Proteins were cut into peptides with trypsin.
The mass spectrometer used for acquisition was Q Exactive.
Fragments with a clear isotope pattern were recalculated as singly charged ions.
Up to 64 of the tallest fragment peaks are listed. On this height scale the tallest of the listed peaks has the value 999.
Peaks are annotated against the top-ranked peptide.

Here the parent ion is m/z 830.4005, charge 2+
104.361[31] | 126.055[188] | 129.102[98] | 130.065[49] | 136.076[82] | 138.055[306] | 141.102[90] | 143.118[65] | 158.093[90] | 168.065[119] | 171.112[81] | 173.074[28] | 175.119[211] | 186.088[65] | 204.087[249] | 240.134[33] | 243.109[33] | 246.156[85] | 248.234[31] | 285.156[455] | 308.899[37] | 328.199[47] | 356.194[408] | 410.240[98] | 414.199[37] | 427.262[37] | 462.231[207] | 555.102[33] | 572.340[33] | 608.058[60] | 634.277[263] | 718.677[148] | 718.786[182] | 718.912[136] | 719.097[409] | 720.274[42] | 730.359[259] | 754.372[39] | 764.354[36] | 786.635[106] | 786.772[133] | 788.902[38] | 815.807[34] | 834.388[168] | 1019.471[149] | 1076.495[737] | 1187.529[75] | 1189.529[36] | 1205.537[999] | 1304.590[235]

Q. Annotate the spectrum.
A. y(1) +R (175.119), y(2) +A (246.156), y(4) +SE (462.231), y(6) +GD (634.277), y(8) +SL (834.388), y(10) +GQ (1019.471), y(11) +G (1076.495), y(12) +E (1205.537), y(13) +V (1304.590), b(2) +GI (171.112), b(3) +N (285.156), b(4) +A (356.194), y(1)-NH3 (158.093), y(12)-H2O (1187.529), a(2) (143.118), a(4) (328.199), internal-NA (186.088), internal-GGQ (243.109), internal-NAVE (414.199)

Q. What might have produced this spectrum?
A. {"GINAVEGGQSLGDSEAR": "confident"}

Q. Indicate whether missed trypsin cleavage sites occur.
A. There are none.